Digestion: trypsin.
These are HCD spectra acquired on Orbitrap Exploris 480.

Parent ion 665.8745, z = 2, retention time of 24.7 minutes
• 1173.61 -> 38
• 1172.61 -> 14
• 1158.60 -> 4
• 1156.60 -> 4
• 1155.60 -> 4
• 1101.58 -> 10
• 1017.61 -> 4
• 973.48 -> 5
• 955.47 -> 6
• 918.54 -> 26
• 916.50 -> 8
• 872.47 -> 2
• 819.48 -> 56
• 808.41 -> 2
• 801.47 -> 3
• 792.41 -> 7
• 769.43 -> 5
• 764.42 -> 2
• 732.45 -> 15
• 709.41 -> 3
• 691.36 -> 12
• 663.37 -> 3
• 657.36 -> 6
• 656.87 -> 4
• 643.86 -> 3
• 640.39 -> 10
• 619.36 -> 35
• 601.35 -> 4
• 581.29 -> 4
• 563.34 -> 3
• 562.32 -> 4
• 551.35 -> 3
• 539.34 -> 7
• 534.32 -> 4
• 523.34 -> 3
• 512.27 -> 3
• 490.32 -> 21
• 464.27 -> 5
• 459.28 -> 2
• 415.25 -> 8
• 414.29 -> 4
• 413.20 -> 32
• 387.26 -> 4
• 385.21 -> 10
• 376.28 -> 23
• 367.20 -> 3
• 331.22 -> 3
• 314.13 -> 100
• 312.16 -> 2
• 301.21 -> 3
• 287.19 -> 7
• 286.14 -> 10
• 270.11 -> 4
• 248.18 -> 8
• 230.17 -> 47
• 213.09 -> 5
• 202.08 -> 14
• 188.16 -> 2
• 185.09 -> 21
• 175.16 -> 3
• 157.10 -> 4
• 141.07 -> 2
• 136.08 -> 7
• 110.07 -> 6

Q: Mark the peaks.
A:
376.28	y(1) +K(tmt)
539.34	y(2) +Y
640.39	y(3) +T
769.43	y(4) +E
916.50	y(5) +F
287.19	b(1) +(tmt)-G
415.25	b(2) +Q
562.32	b(3) +F
691.36	b(4) +E
792.41	b(5) +T
955.47	b(6) +Y
387.26	a(2)
534.32	a(3)
663.37	a(4)
764.42	a(5)
656.87	p-H2O 2+
657.36	p-NH3 2+
136.08	imm(Y)
230.17	intact tag

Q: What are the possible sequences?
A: (tmt)-GQFETYK(tmt)
Posterior probability: 0.99

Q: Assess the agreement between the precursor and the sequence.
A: Theoretical m/z = 665.8740, thus error = +0.8 ppm.

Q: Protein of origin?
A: Succinate dehydrogenase/fumarate reductase iron-sulfur subunit (EG352_12540, A0A2P1DW22, Chryseobacterium indologenes), residues 23 to 29; the same sequence is also encoded elsewhere (other genes: 3).

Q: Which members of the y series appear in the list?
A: y1, y2, y3, y4 and y5.

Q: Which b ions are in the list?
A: b1, b2, b3, b4, b5 and b6.